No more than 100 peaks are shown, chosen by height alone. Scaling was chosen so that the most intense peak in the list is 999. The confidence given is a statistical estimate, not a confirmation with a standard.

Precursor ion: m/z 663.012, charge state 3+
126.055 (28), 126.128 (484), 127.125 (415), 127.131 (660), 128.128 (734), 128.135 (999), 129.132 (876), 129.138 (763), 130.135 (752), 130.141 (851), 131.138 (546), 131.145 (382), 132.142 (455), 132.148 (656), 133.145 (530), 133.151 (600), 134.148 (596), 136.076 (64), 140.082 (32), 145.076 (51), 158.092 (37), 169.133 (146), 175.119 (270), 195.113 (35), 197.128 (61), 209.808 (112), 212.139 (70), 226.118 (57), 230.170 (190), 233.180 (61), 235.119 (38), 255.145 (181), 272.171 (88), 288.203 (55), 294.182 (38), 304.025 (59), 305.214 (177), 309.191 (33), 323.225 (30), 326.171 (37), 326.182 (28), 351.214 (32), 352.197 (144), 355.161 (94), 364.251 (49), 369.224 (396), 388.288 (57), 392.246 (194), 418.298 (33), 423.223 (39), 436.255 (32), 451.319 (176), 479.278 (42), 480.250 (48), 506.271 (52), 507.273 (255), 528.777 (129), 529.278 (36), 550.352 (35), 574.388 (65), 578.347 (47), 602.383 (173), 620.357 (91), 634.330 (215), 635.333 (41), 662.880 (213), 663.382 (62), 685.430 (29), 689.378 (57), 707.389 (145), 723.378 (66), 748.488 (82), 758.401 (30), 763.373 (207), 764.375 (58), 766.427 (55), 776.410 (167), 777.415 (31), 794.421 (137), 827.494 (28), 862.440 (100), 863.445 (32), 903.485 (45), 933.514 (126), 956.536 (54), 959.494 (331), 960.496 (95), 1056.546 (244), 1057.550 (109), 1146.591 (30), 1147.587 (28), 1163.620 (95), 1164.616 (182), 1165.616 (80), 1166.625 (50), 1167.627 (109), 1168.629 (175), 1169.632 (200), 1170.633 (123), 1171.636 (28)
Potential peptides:
1) [TMTpro]-SDISSHPPVEGAYAPR (prob. 0.99)
Modified residues: a TMTpro tag on the N-terminus; Theoretical neutral mass: 1986.0131 Da; Matched intensity: 79%; Bond coverage: 13 of 15; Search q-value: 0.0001; Source protein: Staphylococcal nuclease domain-containing protein 1 (Snd1, Q66X93); Residues: 715-730; Species: Rattus norvegicus; Measured neutral mass: 1986.014 Da; Residues whose order the peaks leave open: G11-A12, Y13-A14
Peaks accounted for:
175.119 y(1)
272.171 y(2)
506.271 y(4)
634.330 y(6)
763.373 y(7)
862.440 y(8)
959.494 y(9)
480.250 y(9)^2
1056.546 y(10)
528.777 y(10)^2
392.246 b(1)
507.273 b(2)
620.357 b(3)
707.389 b(4)
794.421 b(5)
158.092 y(1)-NH3
255.145 y(2)-NH3
326.182 y(3)-NH3
689.378 b(4)-H2O
776.410 b(5)-H2O
364.251 a(1)
479.278 a(2)
766.427 a(5)
169.133 int(PV-CO)
195.113 int(PP)
197.128 int(PV)
235.119 int(HP)
294.182 int(PPV)
326.171 int(PVE)
423.223 int(PPVE)
136.076 imm(Y)
305.214 intact tag
126.128 reporter
127.125 reporter
127.131 reporter
128.128 reporter
128.135 reporter
129.132 reporter
129.138 reporter
130.135 reporter
130.141 reporter
131.138 reporter
131.145 reporter
132.142 reporter
132.148 reporter
133.145 reporter
133.151 reporter
134.148 reporter
529.278 y(10)^2 iso1
635.333 y(6) iso1
764.375 y(7) iso1
777.415 b(5)-H2O iso1
863.445 y(8) iso1
960.496 y(9) iso1
1057.550 y(10) iso1
Probable second peptide in the scan: [TMTpro]-SPLPQEPPR/2 at m/z 662.88, with y(3) 369.224, b(3) 602.383, y(6) 723.378, b(5) 827.494, y(8) 933.514, b(6) 956.536

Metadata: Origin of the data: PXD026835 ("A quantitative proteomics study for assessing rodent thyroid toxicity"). Organism: Rattus norvegicus. Recorded for this sample: strain: Wistar (RjHan:WI), male; material: liver; fraction: 2. For digestion, trypsin was used. Fragmentation was carried out by HCD, with Q Exactive HF as the instrument.